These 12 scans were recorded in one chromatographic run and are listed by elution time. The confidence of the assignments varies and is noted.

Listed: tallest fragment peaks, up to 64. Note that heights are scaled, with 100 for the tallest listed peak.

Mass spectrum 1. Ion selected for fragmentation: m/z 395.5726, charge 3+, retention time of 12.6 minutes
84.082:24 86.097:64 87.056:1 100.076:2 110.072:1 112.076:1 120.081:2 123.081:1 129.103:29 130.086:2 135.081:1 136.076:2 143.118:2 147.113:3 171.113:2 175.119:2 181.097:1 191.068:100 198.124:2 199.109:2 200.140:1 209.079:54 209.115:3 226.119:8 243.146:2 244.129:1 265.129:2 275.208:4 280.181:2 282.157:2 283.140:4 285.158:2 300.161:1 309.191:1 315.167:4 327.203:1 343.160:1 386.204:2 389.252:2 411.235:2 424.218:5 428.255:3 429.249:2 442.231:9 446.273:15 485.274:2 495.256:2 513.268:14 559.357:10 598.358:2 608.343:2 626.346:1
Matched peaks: 84.082 is imm. K-17, 86.097 is imm. L/I, 87.056 is imm. N, 100.076 is a1, 129.103 is y1-18, 130.086 is y1-17, 147.113 is y1, 171.113 is a2, 181.097 is b2-18, 199.109 is b2, 275.208 is y2, 280.181 is y5^2, 285.158 is internal-LGN, 309.191 is b3-18, 315.167 is internal-AKD, 327.203 is b3, 386.204 is internal-AKDA, 389.252 is y3, 424.218 is b4-18, 428.255 is internal-KDAI, 429.249 is y4-17, 442.231 is b4, 446.273 is y4, 485.274 is a5, 495.256 is b5-18, 513.268 is b5, 559.357 is y5, 598.358 is a6, 608.343 is b6-18, 626.346 is b6
Proposed sequence: [Formyl]-VAKDAILGNKK
Confidence: 0.90
Lower-ranked matches: n/a
Chemical formula: C52H93N15O16; Bond coverage: 9 of 10; Source protein: Viral histone-like protein (hupB, A0A0K2GIF8); Residues the ladder does not order: V1-A2

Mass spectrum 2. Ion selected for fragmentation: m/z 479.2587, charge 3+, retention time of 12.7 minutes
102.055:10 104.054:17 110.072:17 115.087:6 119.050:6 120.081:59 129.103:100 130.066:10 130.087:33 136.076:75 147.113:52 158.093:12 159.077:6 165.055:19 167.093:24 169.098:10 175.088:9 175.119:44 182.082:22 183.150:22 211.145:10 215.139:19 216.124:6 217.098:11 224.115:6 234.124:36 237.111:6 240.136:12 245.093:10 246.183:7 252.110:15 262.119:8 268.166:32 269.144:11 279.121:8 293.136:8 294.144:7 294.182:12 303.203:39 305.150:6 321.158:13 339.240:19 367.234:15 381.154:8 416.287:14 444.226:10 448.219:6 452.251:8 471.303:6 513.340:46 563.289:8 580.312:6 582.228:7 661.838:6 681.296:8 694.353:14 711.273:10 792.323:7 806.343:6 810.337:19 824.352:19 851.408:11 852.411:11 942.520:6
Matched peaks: 102.055 is imm. E, 110.072 is imm. H, 129.103 is y1-18, 130.087 is y1-17, 147.113 is y1, 215.139 is a2, 246.183 is y2, 268.166 is internal-PIG, 303.203 is y3, 367.234 is internal-VPIG, 381.154 is internal-EGH[Carbamidomethyl], 416.287 is y4, 513.340 is y5, 661.838 is y12^2, 806.343 is b7-18, 824.352 is b7, 942.520 is y9
Proposed sequence: IEGH[Carbamidomethyl]TDNVPIGVK
Confidence: 0.40
Lower-ranked matches: [Carbamidomethyl]-IEGHTDNVPIGVK (0.20); IE[Carbamidomethyl]GHTDNVPIGVK (0.10); another sequence or form (0.30)
The fragments leave the site open.

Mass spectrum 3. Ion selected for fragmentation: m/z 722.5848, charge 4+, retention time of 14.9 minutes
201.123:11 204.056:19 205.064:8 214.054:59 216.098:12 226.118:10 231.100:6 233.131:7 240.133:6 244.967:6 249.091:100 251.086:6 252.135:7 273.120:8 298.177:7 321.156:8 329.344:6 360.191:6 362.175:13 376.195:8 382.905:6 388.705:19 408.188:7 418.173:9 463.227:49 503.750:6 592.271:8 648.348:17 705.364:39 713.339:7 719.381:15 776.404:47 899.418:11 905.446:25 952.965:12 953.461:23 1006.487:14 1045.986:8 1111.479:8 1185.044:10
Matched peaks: 201.123 is internal-IS, 216.098 is internal-SAG, 231.100 is internal-TE, 249.091 is b2, 273.120 is internal-SAGG, 298.177 is b3-64, 360.191 is internal-K[Carbamidomethyl]SS, 362.175 is b3, 376.195 is y3, 388.705 is y7^2, 463.227 is y4, 503.750 is y9^2, 648.348 is y5, 705.364 is y6, 776.404 is y7, 905.446 is y8, 952.965 is y17^2, 953.461 is y17^2 M+1, 1006.487 is y9, 1045.986 is y19^2, 1111.479 is b22-18^2
Proposed sequence: TM[Oxidation]ISAGGYADTRPVESNDTEAGK[Carbamidomethyl]SSNR
Confidence: 0.40
Lower-ranked matches: another sequence or form (0.60)

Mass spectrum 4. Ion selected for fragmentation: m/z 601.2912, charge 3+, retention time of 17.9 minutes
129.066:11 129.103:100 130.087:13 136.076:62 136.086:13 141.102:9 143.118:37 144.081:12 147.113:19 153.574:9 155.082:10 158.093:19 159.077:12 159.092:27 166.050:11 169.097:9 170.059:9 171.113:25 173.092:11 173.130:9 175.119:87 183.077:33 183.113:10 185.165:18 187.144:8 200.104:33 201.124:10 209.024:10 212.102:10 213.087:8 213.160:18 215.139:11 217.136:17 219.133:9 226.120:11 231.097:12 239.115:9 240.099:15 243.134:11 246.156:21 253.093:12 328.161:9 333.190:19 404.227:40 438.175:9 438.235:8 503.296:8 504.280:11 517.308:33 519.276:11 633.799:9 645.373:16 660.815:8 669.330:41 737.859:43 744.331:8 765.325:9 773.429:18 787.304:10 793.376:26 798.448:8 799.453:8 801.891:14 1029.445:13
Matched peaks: 158.093 is y1-17, 159.077 is internal-AS, 175.119 is y1, 183.077 is b2-17, 200.104 is b2, 215.139 is internal-LE-28, 243.134 is internal-LE, 246.156 is y2, 328.161 is b3, 333.190 is y3, 404.227 is y4, 517.308 is y5, 633.799 is y11^2, 645.373 is y6, 660.815 is y12-17^2, 669.330 is y12^2, 737.859 is y13^2, 773.429 is y7, 787.304 is b7, 793.376 is y14-17^2, 801.891 is y14^2, 1029.445 is b9
Proposed sequence: AQQHANDLEQQLASAR with a sodium ion in place of a proton (+21.982 Da) (unlocalised)
Confidence: 0.90
Lower-ranked matches: n/a
Source protein: Putative Outer membrane protein, OmpA/MotB family (NITMOv2_0198, A0A0K2G6R5)

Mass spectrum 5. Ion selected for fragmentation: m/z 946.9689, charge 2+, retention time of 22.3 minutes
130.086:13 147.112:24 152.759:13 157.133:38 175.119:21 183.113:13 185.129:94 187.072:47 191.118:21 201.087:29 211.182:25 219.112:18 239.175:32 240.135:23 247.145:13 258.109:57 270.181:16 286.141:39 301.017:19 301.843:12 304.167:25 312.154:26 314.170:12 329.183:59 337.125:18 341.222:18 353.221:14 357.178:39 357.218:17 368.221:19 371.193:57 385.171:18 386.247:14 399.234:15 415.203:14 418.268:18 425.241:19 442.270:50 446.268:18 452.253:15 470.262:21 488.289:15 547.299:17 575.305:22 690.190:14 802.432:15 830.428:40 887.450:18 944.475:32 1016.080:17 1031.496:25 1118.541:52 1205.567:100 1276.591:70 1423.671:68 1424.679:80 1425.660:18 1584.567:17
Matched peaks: 130.086 is y1-17, 147.112 is y1, 157.133 is a2, 185.129 is b2, 187.072 is internal-EG, 191.118 is internal-FA-28, 201.087 is internal-AE, 219.112 is internal-FA, 247.145 is internal-VF, 258.109 is internal-AEG, 286.141 is internal-EGV, 304.167 is internal-GVF, 314.170 is b3, 357.178 is internal-AEGV, 357.218 is y3-18, 371.193 is b4, 385.171 is internal-PGTE, 442.270 is a5, 452.253 is b5-18, 470.262 is b5, 575.305 is y5, 830.428 is y8, 887.450 is y9, 944.475 is y10, 1031.496 is y11, 1118.541 is y12, 1205.567 is y13, 1276.591 is y14, 1423.671 is y15, 1424.679 is y15 M+1
Proposed sequence: LAEGVFASSSGGPGTEAT[Formyl]VK
Confidence: 0.65
Lower-ranked matches: LAEGVFASSSGGPGT[Formyl]EATVK (0.15); another sequence or form (0.20)
The fragments leave the site open.
Source protein: Putative Vitamin B12 transporter BtuB (NITMOv2_1830, A0A0K2GBC1)

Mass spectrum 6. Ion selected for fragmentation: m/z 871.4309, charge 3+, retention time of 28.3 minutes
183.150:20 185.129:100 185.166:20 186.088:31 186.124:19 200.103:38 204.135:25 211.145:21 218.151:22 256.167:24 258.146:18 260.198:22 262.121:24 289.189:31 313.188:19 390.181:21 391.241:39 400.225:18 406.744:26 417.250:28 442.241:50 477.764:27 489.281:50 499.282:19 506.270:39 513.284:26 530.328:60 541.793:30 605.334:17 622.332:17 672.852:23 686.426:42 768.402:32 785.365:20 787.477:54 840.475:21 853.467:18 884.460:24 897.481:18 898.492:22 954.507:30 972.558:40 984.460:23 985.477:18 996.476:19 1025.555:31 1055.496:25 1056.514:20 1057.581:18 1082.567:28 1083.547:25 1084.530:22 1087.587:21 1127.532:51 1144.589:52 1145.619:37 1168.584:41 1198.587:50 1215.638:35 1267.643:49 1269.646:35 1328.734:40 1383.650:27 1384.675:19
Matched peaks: 260.198 is y2, 390.181 is internal-NAGF, 391.241 is y3, 442.241 is b4, 477.764 is b8^2, 506.270 is y4, 513.284 is b9^2, 541.793 is b10^2, 605.334 is y5, 768.402 is y6, 785.365 is y14-18^2, 840.475 is b7, 954.507 is b8, 984.460 is y18-18^2, 1025.555 is b9, 1082.567 is b10, 1127.532 is y9, 1198.587 is y10, 1383.650 is y12
Proposed sequence: VRADK[Carbamidomethyl]NVNAGFNAATEEYVDMIK
Confidence: 0.65
Lower-ranked matches: another sequence or form (0.35)

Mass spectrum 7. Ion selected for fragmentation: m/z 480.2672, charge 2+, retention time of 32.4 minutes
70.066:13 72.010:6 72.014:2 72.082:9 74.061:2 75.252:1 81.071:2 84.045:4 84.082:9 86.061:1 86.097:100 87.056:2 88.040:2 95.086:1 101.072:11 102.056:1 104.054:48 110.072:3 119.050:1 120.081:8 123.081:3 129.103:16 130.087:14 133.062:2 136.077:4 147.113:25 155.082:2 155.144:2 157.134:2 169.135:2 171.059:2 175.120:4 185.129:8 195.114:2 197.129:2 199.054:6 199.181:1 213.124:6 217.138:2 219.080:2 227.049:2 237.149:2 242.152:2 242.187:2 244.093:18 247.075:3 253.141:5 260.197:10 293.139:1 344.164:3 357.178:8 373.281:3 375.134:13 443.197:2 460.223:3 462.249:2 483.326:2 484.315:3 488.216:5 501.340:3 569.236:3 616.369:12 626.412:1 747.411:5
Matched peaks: 84.045 is imm. Q-17, 84.082 is imm. K-17, 86.097 is imm. L/I, 88.040 is imm. D, 101.072 is imm. Q, 104.054 is imm. M, 129.103 is y1-18, 130.087 is y1-17, 147.113 is y1, 185.129 is a2, 195.114 is b2-18, 213.124 is b2, 219.080 is internal-MD-28, 242.152 is internal-QI, 242.187 is y2-18, 244.093 is internal-DQ, 247.075 is internal-MD, 260.197 is y2, 344.164 is b3, 357.178 is internal-DQI, 373.281 is y3, 375.134 is internal-MDQ, 484.315 is y4-17, 488.216 is internal-LMDQ, 501.340 is y4, 569.236 is b5-18, 616.369 is y5, 747.411 is y6
Proposed sequence: [Formyl]-ALMDQIIK
Confidence: 0.90
Lower-ranked matches: n/a
Chemical formula: C42H74N10O13S; Bond coverage: 6 of 7; Source protein: Uncharacterized protein (NITMOv2_4476, A0A0K2GIT2); Residues the ladder does not order: A1-L2

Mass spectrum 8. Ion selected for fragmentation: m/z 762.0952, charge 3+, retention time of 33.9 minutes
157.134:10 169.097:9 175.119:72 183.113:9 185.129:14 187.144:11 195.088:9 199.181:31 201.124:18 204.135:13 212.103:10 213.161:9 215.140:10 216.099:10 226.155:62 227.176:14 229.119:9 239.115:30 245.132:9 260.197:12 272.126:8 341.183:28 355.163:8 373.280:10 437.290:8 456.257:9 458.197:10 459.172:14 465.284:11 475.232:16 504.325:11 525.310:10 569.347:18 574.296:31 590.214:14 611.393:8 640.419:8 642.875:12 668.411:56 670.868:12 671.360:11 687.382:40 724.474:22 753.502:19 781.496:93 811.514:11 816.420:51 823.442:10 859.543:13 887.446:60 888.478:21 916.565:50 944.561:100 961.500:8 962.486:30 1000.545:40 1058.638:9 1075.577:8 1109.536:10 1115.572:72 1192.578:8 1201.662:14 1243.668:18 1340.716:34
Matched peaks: 157.134 is internal-LA-28, 175.119 is y1, 185.129 is internal-LA, 201.124 is internal-DL-28, 213.161 is internal-IV, 226.155 is internal-PK, 229.119 is internal-DL, 341.183 is internal-PKD, 456.257 is b3, 458.197 is y4-17, 475.232 is y4, 569.347 is b4, 574.296 is y5, 640.419 is a5, 642.875 is b10^2, 668.411 is b5, 670.868 is y12^2, 687.382 is y6, 753.502 is a6, 781.496 is b6, 816.420 is y7, 916.565 is a7, 944.561 is b7, 1000.545 is y9, 1115.572 is y10, 1243.668 is y11, 1340.716 is y12
Proposed sequence: [Carbamidomethyl]-RIEIVLYPKDLAEIVNADR
Confidence: 0.45
Lower-ranked matches: RIE[Carbamidomethyl]IVLYPKDLAEIVNADR (0.20); another sequence or form (0.35)
The fragments leave the site open.

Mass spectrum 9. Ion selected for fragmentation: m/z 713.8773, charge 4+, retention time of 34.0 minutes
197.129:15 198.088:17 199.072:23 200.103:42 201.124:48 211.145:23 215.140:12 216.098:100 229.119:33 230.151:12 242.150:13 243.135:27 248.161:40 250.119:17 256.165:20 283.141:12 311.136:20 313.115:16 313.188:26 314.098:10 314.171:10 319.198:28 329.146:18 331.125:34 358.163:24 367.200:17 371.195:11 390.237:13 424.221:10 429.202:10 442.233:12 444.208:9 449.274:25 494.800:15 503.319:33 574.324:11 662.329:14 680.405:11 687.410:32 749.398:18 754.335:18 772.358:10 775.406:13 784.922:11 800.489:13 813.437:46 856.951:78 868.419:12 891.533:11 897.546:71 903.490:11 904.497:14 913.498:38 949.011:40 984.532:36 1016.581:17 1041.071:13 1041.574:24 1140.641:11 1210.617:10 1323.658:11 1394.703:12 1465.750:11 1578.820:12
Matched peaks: 198.088 is b2-18, 199.072 is b2-17, 200.103 is internal-AQ, 201.124 is internal-LS, 215.140 is internal-LE-28, 216.098 is b2, 229.119 is internal-DL, 230.151 is y2-18, 242.150 is internal-QL, 243.135 is internal-LE, 248.161 is y2, 256.165 is internal-LAA, 283.141 is internal-GD[Dehydrated]K, 311.136 is internal-EAQ-18, 313.115 is b3-18, 313.188 is internal-AQL, 314.098 is b3-17, 314.171 is internal-LEA, 319.198 is y3, 329.146 is internal-EAQ, 331.125 is b3, 358.163 is internal-DLE, 371.195 is internal-LAAD, 390.237 is y4, 429.202 is internal-DLEA, 442.233 is internal-LEAQ, 444.208 is b4, 503.319 is y5, 749.398 is y15^2, 754.335 is b7-18, 772.358 is b7, 784.922 is y16^2, 813.437 is y17^2, 856.951 is y18^2, 868.419 is b8-17, 904.497 is y19-18^2, 913.498 is y19^2, 949.011 is y20^2, 984.532 is y21^2, 1041.071 is y22^2, 1041.574 is y22^2 M+1, 1465.750 is b16-18
Proposed sequence: NTDLEAQLAALSGAAGD[Dehydrated]KDRLAADLAATK
Confidence: 0.30
Lower-ranked matches: NTDLEAQLAALSGAAGDKD[Dehydrated]RLAADLAATK (0.30); NTDLEAQLAALSGAAGDKDRLAAD[Dehydrated]LAATK (0.30); another sequence or form (0.10)
The fragments leave the site open.
Source protein: Putative Outer membrane protein, OmpA/MotB family (NITMOv2_0198, A0A0K2G6R5)

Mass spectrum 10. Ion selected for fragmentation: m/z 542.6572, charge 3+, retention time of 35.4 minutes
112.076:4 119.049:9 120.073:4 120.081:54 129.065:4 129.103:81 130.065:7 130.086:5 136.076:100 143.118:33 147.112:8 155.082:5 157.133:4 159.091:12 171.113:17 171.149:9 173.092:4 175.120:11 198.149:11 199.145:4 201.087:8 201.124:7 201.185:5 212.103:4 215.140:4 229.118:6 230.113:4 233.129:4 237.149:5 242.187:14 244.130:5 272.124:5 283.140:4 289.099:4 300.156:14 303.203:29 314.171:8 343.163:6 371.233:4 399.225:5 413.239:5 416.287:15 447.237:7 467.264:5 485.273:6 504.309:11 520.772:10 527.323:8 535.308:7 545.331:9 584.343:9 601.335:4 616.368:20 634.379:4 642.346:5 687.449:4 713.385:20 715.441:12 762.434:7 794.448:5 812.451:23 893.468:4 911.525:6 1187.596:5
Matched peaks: 129.103 is y1-18, 130.086 is y1-17, 143.118 is a2, 147.112 is y1, 171.113 is b2, 300.156 is internal-AVE, 303.203 is y2, 314.171 is internal-AEL, 399.225 is internal-ELK[Formyl], 413.239 is internal-VAEL, 416.287 is y3, 467.264 is b5-18, 485.273 is b5, 527.323 is y4-18, 545.331 is y4, 584.343 is b6, 616.368 is y5, 713.385 is b7, 715.441 is y6, 794.448 is b8-18, 812.451 is b8, 911.525 is b9
Proposed sequence: GIDKAVEVVVAELK[Formyl]K
Confidence: 0.90
Lower-ranked matches: n/a
Chemical formula: C73H128N18O23; Bond coverage: 11 of 14; Source protein: Chaperonin GroEL (groEL, A0A0K2G9S5); Residues the ladder does not order: G1-I2, D3-A5

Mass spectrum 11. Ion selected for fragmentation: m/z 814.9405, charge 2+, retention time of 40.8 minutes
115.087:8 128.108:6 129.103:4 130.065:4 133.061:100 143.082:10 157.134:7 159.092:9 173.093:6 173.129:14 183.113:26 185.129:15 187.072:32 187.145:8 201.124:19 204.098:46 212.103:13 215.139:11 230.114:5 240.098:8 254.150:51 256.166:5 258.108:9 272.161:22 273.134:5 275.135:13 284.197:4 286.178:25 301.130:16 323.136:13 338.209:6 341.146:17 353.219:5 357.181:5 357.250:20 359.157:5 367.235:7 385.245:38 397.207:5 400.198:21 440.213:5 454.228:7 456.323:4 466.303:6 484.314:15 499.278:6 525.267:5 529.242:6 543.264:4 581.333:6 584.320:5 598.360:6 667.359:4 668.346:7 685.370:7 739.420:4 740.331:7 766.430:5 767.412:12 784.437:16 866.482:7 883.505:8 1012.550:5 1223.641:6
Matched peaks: 115.087 is internal-AA-28, 133.061 is y1, 143.082 is internal-AA, 157.134 is internal-AL-28, 159.092 is imm. W, 173.093 is internal-TA, 173.129 is a2, 183.113 is b2-18, 185.129 is internal-AL, 187.072 is y2-17, 187.145 is internal-TL-28, 201.124 is b2, 204.098 is y2, 212.103 is internal-QT-18, 215.139 is internal-TL, 230.114 is internal-QT, 254.150 is b3-18, 256.166 is internal-LAA, 258.108 is y3-17, 272.161 is b3, 273.134 is internal-NW-28, 275.135 is y3, 284.197 is internal-ALV, 286.178 is internal-TAL, 301.130 is internal-NW, 341.146 is internal-Q[Deamidated]QT-18, 357.181 is internal-VQ[Deamidated]Q, 357.250 is a4, 359.157 is internal-Q[Deamidated]QT, 367.235 is b4-18, 385.245 is b4, 400.198 is internal-VNW, 456.323 is a5, 466.303 is b5-18, 484.314 is b5, 529.242 is internal-NWVQ[Deamidated], 581.333 is b6-17, 598.360 is b6, 766.430 is b7-18, 767.412 is b7-17, 784.437 is b7, 866.482 is b8-17, 883.505 is b8, 1012.550 is b9, 1223.641 is b11-18
Proposed sequence: VTALVNWVQ[Deamidated]QTLAAN
Confidence: 0.90
Lower-ranked matches: VTALVNWVQQ[Deamidated]TLAAN (0.05)
The fragments leave the site open.
Chemical formula: C73H117N19O23; Bond coverage: 11 of 14; Source protein: Chymotrypsinogen A (P00766); Residues the ladder does not order: V1-T2, Q10-L12

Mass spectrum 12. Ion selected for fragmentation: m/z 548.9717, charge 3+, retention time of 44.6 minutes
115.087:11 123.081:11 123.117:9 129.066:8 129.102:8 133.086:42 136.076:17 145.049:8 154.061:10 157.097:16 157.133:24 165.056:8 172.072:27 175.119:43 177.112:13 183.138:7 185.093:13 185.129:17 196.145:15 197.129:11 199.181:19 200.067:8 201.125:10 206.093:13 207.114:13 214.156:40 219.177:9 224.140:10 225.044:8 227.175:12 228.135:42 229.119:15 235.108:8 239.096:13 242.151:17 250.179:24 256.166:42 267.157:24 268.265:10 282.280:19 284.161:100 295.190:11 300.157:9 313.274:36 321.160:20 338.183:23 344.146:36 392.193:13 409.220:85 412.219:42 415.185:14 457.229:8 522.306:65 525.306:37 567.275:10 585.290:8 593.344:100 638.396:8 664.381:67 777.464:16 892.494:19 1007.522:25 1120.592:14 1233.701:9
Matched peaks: 136.076 is imm. Y, 157.097 is a2, 157.133 is internal-LA-28, 175.119 is y1, 185.093 is b2, 185.129 is internal-LA, 199.181 is internal-IL-28, 201.125 is internal-LD-28, 207.114 is internal-AY-28, 214.156 is internal-QI-28, 227.175 is internal-IL, 228.135 is internal-VQ, 229.119 is internal-LD, 235.108 is internal-AY, 242.151 is internal-QI, 256.166 is a3, 284.161 is b3, 300.157 is internal-DLA, 321.160 is y2-17, 338.183 is y2, 344.146 is internal-LDD, 392.193 is y3-17, 409.220 is y3, 412.219 is b4, 415.185 is internal-DDLA, 457.229 is internal-ILDD, 522.306 is y4, 525.306 is b5, 593.344 is y5, 638.396 is b6, 664.381 is y6, 777.464 is y7, 892.494 is y8, 1007.522 is y9, 1120.592 is y10, 1233.701 is y11
Proposed sequence: [Formyl]-GVVQILDDLAALAYR
Confidence: 0.85
Lower-ranked matches: another sequence or form (0.15)
Chemical formula: C74H121N19O23; Bond coverage: 13 of 14; Source protein: Viral histone-like protein (hupB, A0A0K2GIF8); Residues the ladder does not order: G1-V2

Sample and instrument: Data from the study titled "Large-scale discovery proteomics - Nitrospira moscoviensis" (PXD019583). organism=Nitrospira moscoviensis. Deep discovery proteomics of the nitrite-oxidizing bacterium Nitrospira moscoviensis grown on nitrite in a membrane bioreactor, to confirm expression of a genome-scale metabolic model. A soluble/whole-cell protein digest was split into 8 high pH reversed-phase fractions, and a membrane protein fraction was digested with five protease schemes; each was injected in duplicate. Recorded for this sample: strain: M-1; genome: NZ_CP011801.1; material: cells; medium: NOB mineral salts medium with nitrite; setting: membrane bioreactor, steady state; extract: membrane protein fraction (DDM solubilised). The digest was prepared with trypsin. For these measurements the instrument was Q Exactive.